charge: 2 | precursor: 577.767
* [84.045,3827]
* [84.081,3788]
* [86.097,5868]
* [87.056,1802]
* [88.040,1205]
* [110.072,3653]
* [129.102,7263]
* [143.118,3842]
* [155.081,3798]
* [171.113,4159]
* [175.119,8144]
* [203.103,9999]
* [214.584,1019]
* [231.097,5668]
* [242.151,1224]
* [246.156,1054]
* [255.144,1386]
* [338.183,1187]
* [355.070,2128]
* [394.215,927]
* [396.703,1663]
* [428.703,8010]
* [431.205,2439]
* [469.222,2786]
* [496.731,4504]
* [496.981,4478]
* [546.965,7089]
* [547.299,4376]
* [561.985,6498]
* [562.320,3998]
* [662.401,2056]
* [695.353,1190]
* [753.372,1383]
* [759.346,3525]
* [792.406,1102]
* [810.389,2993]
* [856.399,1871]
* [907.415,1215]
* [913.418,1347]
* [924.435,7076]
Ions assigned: {"175.119": "y1", "338.183": "y2", "469.222": "y3", "753.372": "y6", "810.389": "y7", "924.435": "y8", "231.097": "b2", "907.415": "y8-NH3", "203.103": "a2", "84.045": "imm E-H2O", "87.056": "imm N"}
Peptide: TENGGQVMYR
ID confidence: very strong
Modified residues: none; Chemical formula: C47H75N15O17S; Calculated mass: 1153.5186 Da; Bonds covered: 6 of 9; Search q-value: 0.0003; Protein match: Upstream stimulatory factor 1 (Usf1, Q61069); Taxon: Mus musculus; Measured neutral mass: 1153.519 Da; Order not fixed by the main ion series: T1-E2, G5-V7

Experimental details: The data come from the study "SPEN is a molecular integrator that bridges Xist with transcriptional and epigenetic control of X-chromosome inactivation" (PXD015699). The sample is from Mus musculus. Experimental condition: material: nuclear extract; extract: GFP-trap immunoprecipitate. Proteins were cut into peptides with trypsin. Mass spectrometer: Q Exactive HF-X. Fragmentation method: HCD.